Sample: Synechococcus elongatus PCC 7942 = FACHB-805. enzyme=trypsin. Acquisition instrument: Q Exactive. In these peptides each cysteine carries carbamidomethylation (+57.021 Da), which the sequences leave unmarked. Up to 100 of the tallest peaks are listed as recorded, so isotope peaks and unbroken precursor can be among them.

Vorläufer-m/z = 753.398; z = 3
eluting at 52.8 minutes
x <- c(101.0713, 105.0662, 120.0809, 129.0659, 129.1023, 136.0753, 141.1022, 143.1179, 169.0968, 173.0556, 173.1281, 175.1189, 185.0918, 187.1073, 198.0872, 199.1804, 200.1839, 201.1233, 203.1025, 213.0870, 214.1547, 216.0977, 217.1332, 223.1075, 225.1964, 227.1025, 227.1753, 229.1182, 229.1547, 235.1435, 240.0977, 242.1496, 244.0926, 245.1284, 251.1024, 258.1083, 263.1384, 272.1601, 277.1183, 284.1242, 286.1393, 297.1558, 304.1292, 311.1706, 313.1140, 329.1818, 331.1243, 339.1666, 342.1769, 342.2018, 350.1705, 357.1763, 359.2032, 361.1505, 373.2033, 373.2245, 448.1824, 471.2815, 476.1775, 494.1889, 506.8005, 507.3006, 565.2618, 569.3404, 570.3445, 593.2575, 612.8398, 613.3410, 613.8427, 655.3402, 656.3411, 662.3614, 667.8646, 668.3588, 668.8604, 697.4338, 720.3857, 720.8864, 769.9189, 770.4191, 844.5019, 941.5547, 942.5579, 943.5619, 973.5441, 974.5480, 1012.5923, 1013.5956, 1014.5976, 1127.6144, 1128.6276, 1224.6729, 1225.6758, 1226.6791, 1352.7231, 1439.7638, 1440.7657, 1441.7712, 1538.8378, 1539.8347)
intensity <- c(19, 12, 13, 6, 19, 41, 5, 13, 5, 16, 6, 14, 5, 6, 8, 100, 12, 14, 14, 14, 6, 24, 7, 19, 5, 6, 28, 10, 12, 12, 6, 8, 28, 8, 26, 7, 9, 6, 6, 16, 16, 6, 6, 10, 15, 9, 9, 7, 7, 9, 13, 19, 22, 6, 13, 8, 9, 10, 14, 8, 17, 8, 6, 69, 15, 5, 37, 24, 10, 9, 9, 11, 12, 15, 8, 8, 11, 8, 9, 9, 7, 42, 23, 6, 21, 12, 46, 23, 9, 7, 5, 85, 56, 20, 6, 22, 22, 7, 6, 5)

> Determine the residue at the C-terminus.
R, arginine.

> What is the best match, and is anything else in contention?
ILDGASYVSQPDAPFKPLPSR
Conf.: firm

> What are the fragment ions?
y(1) = 175.1189; y(3) = 359.2032; y(5) = 569.3404; y(6) = 697.4338; y(7) = 844.5019; y(8) = 941.5547; y(8)^2 = 471.2815; y(9) = 1012.5923; y(9)^2 = 506.8005; y(10) = 1127.6144; y(11) = 1224.6729; y(11)^2 = 612.8398; y(12) = 1352.7231; y(13) = 1439.7638; y(13)^2 = 720.3857; y(14) = 1538.8378; y(14)^2 = 769.9189; b(2) = 227.1753; b(3) = 342.2018; y(3)-NH3 = 342.1769; y(12)-H2O^2 = 667.8646; y(12)-NH3^2 = 668.3588; a(2) = 199.1804; internal GA = 129.0659; internal AP-CO = 141.1022; internal AP = 169.0968; internal DG = 173.0556; internal PS = 185.0918; internal VS = 187.1073; internal SQ-H2O = 198.0872; internal LD-CO = 201.1233; internal PD = 213.0870; internal SQ = 216.0977; internal PF-CO = 217.1332; internal SY-CO = 223.1075; internal LD = 229.1182; internal YV-CO = 235.1435; internal DGA = 244.0926; internal PF = 245.1284; internal SY = 251.1024; internal YV = 263.1384; internal PDA = 284.1242; internal LDG = 286.1393; internal DGAS = 331.1243; internal SYV = 350.1705; internal LDGA = 357.1763; internal PFK = 373.2245; internal PDAPFK = 656.3411; imm Q = 101.0713; imm F = 120.0809; imm Y = 136.0753; a(2) isotope = 200.1839; y(9)^2 isotope = 507.3006; y(5) isotope = 570.3445; y(11)^2 isotope = 613.3410; y(11)^2 2nd isotope = 613.8427; y(12)-NH3^2 isotope = 668.8604; y(13)^2 isotope = 720.8864; y(14)^2 isotope = 770.4191; y(8) isotope = 942.5579; y(8) 2nd isotope = 943.5619; y(9) isotope = 1013.5956; y(9) 2nd isotope = 1014.5976; y(10) isotope = 1128.6276; y(11) isotope = 1225.6758; y(11) 2nd isotope = 1226.6791; y(13) isotope = 1440.7657; y(13) 2nd isotope = 1441.7712; y(14) isotope = 1539.8347

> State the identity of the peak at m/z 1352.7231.
m/z 1352.7231 = y(12); the last 12 residues (QPDAPFKPLPSR), charge 1+.